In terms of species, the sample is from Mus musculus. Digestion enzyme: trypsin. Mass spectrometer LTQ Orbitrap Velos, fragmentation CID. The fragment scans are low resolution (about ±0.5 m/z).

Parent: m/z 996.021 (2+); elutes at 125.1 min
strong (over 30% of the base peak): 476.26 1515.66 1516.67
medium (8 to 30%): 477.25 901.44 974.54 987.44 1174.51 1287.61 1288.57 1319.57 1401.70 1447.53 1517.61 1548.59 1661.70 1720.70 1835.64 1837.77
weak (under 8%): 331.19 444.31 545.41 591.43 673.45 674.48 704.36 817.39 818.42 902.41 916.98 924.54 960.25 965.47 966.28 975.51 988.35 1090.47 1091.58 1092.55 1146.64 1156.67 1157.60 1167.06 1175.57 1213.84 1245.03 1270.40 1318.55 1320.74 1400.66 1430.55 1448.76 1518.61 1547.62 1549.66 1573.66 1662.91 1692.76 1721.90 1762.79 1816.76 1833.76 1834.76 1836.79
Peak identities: b1 = 331.19, b2 = 444.31, y4 = 476.26, y4 M+1 = 477.25, b3 = 545.41, b4 = 673.45, y6 = 704.36, y7 = 817.39, b5 = 901.44, b5 M+1 = 902.41, y9 = 1090.47, b7 = 1174.51, b8 = 1287.61, y10 = 1318.55, b9 = 1400.66, b10 = 1515.66, y12 = 1547.62, b13 = 1816.76
First choice: [+229.1629]-TLTQC[+125.0477]SWLLDGFPR [0.99]
Molecular formula: C88[13C]4H140N21[15N]O25S
Theoretical neutral mass: 1990.0185 Da
Bond coverage: 10 of 13
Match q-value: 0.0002
Organism: Mus musculus